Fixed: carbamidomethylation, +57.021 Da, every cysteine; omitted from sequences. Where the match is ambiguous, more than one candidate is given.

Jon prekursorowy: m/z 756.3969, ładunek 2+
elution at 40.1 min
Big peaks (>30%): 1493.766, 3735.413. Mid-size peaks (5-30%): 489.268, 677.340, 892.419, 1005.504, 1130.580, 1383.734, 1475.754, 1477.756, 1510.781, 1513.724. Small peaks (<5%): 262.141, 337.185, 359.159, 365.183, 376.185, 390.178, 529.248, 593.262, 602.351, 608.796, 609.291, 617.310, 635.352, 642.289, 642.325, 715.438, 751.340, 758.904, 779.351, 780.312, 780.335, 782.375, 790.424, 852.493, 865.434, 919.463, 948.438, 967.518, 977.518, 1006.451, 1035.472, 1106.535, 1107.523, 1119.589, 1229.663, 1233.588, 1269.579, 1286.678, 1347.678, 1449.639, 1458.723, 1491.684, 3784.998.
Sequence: QPGVYDHIILNDK - 0.50; else QPGVYDHIIINDK - 0.50
Assignments under the best match:
262.141 → y2
359.159 → y3-17
365.183 → b4-17
376.185 → y3
390.178 → b7-18(2+)
489.268 → y4
602.351 → y5
617.310 → b11-17(2+)
642.289 → b6-18
715.438 → y6
779.351 → b7-18
780.335 → b7-17
852.493 → y7
892.419 → b8-18
967.518 → y8
1005.504 → b9-18
1119.589 → b10-17
1130.580 → y9
1229.663 → y10
1286.678 → y11
1347.678 → b12-18
1383.734 → y12

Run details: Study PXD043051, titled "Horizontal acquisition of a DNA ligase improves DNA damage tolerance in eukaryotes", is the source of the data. Organism of origin: Adineta vaga. Recorded for this sample: material: whole animal soluble protein extract. Protein digestion was performed with trypsin. The instrument was timsTOF Pro.